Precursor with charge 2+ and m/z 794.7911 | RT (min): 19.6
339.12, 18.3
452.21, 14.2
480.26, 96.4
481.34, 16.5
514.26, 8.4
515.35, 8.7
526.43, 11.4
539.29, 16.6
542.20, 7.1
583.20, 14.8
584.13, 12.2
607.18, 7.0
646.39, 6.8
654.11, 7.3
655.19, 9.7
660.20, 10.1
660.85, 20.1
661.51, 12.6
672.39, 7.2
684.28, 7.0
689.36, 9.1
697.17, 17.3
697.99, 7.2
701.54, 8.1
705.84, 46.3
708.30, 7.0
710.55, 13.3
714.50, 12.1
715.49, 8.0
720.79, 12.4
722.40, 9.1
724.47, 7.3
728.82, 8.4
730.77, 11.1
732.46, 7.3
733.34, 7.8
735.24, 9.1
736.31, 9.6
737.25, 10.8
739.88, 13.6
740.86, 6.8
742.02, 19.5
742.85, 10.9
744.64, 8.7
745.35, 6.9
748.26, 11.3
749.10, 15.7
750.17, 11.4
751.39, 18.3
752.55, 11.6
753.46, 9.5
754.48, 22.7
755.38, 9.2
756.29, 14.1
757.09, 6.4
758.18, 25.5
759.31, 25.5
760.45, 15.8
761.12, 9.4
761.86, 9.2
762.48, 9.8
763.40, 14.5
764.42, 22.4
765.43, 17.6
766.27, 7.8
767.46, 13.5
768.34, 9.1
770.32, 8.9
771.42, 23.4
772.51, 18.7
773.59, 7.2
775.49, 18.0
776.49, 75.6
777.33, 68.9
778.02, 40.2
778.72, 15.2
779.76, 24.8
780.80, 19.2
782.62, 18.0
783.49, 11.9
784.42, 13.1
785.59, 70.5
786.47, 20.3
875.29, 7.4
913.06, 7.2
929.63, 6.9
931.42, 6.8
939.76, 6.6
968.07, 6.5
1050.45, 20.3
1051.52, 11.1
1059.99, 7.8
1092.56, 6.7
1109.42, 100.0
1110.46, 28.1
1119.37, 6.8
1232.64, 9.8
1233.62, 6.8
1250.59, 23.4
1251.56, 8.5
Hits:
* C[+57.0215]YRPHC[+47.9847]GQSLC[+57.0215]C[+57.0215] - 0.75
Assigned peaks:
- 339.12: y2
- 452.21: y3 or a3
- 480.26: b3
- 481.34: b3 iso1
- 539.29: y4
- 705.84: b11++ or y11-H2O++
- 714.50: b5
- 724.47: y6
- 785.59: precursor-H2O++
- 875.29: y7
- 1050.45: b8
- 1051.52: b8 iso1
- 1109.42: y9
- 1110.46: y9 iso1
- 1119.37: b9-H2O
- 1232.64: b10-H2O
- 1250.59: b10
- 1251.56: b10 iso1

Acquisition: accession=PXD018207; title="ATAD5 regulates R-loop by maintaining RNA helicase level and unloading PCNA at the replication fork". The biological material was derived from Homo sapiens. Sample conditions: strain: HEK293T; material: nuclear extract; extract: Strep-Tactin pull-down. Protein digestion was performed with trypsin. Fragmentation by CID; spectra measured on Orbitrap Fusion Lumos. Expect fragment mass errors of up to 0.5 m/z.